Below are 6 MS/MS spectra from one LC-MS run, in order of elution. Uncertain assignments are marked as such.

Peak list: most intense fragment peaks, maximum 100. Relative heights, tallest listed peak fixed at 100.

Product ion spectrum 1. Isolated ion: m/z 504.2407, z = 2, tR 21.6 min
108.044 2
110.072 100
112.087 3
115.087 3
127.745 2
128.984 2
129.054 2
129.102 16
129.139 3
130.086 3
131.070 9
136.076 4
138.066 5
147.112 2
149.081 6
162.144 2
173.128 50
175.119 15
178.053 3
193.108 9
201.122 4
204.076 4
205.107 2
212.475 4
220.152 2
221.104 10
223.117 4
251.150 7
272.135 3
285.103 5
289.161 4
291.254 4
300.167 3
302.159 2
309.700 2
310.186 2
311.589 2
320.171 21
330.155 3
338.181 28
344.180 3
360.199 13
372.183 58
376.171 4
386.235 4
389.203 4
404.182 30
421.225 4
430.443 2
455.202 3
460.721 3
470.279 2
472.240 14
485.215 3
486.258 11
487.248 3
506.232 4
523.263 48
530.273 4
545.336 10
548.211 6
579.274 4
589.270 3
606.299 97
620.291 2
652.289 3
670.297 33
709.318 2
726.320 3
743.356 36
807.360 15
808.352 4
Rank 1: SLHM(ox)YANR (99%)
Monoisotopic mass: 1006.4654 Da
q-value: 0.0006
Fragment annotation:
110.072: Imm-H
112.087: Imm-R-17
136.076: Imm-Y
173.128: a2
175.119: y1
201.122: b2
251.150: int(LH)
272.135: y2-17
285.103: int(HM(ox))
289.161: y2
310.186: a3
320.171: b3-18
338.181: b3
360.199: y3
372.183: y6-64^2+
404.182: y6^2+
460.721: y7^2+
472.240: prec-64^2+
485.215: b4
506.232: y4-17
523.263: y4
606.299: y5-64
670.297: y5
743.356: y6-64
807.360: y6

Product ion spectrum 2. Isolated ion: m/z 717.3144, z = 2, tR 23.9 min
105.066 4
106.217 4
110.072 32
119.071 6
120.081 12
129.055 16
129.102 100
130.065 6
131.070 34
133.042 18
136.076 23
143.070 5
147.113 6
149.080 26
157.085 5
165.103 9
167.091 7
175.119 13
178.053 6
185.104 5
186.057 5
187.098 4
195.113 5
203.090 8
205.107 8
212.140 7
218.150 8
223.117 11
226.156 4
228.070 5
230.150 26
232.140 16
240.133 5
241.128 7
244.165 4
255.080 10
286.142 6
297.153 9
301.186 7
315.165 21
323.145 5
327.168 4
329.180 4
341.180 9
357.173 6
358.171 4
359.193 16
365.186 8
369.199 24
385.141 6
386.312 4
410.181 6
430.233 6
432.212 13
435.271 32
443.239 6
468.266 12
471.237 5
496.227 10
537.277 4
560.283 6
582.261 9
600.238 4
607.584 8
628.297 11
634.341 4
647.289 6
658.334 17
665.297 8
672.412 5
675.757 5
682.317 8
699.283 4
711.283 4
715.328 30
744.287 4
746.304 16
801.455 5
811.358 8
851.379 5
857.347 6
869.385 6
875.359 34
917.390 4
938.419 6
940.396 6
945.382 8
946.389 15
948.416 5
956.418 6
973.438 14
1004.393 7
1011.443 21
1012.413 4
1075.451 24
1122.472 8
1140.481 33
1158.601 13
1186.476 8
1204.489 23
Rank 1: TKEAEESYMM(ox)AK (85%)
Monoisotopic mass: 1432.6214 Da
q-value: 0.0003
Fragment annotation:
129.102: y1-18
136.076: Imm-Y
147.113: y1
212.140: b2-18
218.150: y2
230.150: b2
301.186: y3-64
329.180: int(KEA)
341.180: b3-18
359.193: b3
365.186: y3
430.233: b4
496.227: y4
600.238: b10-17^2+
857.347: y7-18
875.359: y7
938.419: b8
1011.443: y9-64
1075.451: y9
1186.476: y10-18
1204.489: y10

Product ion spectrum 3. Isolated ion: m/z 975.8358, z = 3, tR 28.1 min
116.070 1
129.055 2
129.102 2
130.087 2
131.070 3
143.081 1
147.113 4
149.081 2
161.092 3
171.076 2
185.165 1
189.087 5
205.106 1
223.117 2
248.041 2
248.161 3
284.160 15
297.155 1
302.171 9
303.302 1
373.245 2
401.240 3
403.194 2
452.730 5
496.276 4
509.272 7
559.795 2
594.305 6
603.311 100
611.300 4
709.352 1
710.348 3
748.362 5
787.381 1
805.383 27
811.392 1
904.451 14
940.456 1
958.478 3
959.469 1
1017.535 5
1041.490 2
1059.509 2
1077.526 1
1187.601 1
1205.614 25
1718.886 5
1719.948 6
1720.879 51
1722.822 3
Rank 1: M(ox)ITSVLEKEASKMQQSGHPWSGPKPR (40%); alternatively MITSVLEKEASKM(ox)QQSGHPWSGPKPR (15%)
Same sequence; the site is what is uncertain.
Fragment annotation under the best match:
161.092: int(TS-28)
171.076: int(TS-18)
189.087: int(TS)
284.160: int(ITS-18)
302.171: int(ITS)
401.240: int(ITSV)
559.795: b10^2+
594.305: b11-18^2+
603.311: b11^2+
904.451: b16^2+
1187.601: b11-18
1205.614: b11
1720.879: b15

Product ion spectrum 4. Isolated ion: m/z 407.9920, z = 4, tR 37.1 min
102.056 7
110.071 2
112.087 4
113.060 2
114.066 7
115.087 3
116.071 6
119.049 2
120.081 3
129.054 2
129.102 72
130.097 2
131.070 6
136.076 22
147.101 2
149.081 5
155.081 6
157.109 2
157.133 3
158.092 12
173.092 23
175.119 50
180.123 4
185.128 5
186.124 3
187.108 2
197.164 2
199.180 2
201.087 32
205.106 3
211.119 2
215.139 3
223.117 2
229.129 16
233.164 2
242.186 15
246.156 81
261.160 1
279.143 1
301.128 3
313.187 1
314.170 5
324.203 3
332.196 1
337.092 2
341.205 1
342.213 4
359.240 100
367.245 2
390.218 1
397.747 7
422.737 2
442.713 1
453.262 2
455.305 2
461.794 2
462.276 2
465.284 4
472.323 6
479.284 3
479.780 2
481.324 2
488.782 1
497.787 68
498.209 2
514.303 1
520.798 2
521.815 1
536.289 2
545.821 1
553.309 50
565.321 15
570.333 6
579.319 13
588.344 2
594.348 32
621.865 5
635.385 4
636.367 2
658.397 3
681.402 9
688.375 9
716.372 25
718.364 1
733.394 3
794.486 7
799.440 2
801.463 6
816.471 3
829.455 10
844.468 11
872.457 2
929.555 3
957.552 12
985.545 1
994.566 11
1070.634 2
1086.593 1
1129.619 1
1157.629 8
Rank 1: AELKPLRADYLIAR (99%)
Monoisotopic mass: 1627.9410 Da
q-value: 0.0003
Fragment annotation:
102.056: Imm-E
112.087: Imm-R-17
136.076: Imm-Y
157.109: y1-18
157.133: int(IA-28)
158.092: y1-17
173.092: a2
175.119: y1
180.123: y3^2+
185.128: int(IA)
201.087: b2
229.129: y2-17
242.186: int(LK)
246.156: y2
261.160: b5-18^2+
314.170: b3
332.196: b9^3+
342.213: y3-17
359.240: y3
367.245: int(PLR)
472.323: y4
488.782: b9-18^2+
497.787: b9^2+
545.821: y9^2+
553.309: int(PLRAD)
579.319: b10^2+
594.348: y10^2+
635.385: y5
658.397: y11^2+
716.372: int(PLRADY)
733.394: y6-17
994.566: b9
1157.629: b10

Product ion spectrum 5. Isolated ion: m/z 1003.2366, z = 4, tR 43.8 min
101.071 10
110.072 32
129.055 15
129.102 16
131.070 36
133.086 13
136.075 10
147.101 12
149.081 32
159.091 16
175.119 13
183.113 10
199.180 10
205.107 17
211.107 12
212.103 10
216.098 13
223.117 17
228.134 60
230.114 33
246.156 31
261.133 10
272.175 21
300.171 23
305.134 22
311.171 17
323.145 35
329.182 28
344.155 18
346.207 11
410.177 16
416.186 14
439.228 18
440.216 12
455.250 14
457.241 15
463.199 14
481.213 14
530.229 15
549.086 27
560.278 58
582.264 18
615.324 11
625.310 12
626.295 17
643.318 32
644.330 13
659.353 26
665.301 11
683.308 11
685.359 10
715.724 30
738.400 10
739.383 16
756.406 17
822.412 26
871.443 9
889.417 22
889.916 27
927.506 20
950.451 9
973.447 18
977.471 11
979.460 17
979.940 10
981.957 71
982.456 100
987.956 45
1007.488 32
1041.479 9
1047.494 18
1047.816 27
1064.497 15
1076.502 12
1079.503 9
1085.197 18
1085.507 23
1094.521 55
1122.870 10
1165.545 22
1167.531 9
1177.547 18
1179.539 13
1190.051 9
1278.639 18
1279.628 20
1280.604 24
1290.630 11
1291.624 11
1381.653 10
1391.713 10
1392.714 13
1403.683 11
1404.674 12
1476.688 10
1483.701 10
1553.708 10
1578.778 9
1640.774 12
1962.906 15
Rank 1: no reliable match

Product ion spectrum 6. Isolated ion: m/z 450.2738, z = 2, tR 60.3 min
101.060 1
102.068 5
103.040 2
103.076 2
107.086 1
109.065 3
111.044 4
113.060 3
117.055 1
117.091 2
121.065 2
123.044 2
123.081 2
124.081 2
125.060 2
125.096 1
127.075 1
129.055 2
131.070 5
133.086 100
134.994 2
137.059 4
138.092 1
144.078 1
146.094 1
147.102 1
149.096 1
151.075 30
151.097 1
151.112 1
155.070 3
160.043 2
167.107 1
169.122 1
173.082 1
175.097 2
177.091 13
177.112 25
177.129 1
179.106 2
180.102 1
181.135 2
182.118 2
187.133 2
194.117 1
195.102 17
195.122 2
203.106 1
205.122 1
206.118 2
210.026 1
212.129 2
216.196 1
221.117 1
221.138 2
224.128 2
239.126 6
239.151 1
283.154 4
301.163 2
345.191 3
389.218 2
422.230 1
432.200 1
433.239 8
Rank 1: none found

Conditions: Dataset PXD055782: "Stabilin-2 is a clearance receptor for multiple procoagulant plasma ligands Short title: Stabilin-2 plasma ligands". Organism of origin: Homo sapiens. Experimental condition: material: cultured cells incubated with human plasma; treatment: human plasma and biotin (TurboID proximity labeling); extract: streptavidin pull-down of biotinylated proteins. Digest: trypsin. Fragmentation by HCD; spectra measured on Q Exactive.